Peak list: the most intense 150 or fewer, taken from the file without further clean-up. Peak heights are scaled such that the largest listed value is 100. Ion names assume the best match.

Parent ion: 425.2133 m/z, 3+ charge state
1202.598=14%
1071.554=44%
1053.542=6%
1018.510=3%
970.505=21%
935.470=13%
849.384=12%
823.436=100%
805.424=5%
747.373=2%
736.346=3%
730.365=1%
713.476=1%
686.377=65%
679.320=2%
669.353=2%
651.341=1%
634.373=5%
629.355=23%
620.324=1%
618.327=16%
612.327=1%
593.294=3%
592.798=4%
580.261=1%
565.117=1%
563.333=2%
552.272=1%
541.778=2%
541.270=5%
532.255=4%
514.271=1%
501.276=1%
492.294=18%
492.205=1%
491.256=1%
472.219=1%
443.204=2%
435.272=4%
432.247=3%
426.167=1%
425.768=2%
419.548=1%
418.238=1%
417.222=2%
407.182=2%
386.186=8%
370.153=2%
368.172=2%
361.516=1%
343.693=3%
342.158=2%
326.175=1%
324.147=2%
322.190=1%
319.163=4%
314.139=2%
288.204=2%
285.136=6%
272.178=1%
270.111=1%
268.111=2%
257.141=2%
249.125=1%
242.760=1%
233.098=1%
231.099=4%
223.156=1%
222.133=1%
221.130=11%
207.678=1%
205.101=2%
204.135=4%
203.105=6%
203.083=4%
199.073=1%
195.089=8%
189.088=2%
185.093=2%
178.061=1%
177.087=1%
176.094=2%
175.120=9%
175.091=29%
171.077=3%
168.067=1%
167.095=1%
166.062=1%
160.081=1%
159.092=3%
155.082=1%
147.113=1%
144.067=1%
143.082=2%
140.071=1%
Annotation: 823.436 is y7; 686.377 is y6; 1071.554 is y9; 175.091 is a2; 629.355 is y5; 970.505 is y8; 492.294 is y4; 1202.598 is y10; 221.130 is int(TF-CO); 175.120 is y1; 195.089 is int(HG); 386.186 is int(TFH); 285.136 is int(FH); 1053.542 is y9-H2O; 435.272 is y3; 203.083 is b2; 592.798 is y10-H2O++; 343.693 is y6++; 342.158 is int(FHG); 176.094 is a2 isotope; 368.172 is int(TFH-H2O); 314.139 is b6-H2O++; 288.204 is y2; 205.101 is int(MT-CO); 669.353 is y6-NH3; 443.204 is int(TFHG); 257.141 is int(FH-CO); 222.133 is int(TF-CO) isotope; 167.095 is int(HG-CO); 233.098 is int(MT); 612.327 is y5-NH3; 249.125 is int(TF)
Top hit: AMTFHGHGFLR
Estimated probability: 99%
Chemical formula: C58H84N18O13S
Theoretical neutral mass: 1272.6186 Da
Precursor error: -0.4 ppm
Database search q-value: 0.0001
From protein: Laminin subunit alpha-5 (LAMA5, O15230)
Protein's organism: Homo sapiens
Measured neutral mass: 1272.618 Da
Probable co-eluting peptide: TEWLDGK, 2+, precursor 424.71. Ions: 147.113 is y1; 204.135 is y2; 231.099 is b2; 319.163 is y3; 432.247 is y4; 618.327 is y5; 747.373 is y6

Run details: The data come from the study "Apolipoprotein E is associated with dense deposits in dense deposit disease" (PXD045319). Species sampled: Homo sapiens. Sample details: material: laser-microdissected glomeruli (FFPE kidney biopsy); clinical group: dense deposit disease. Cleaved with trypsin.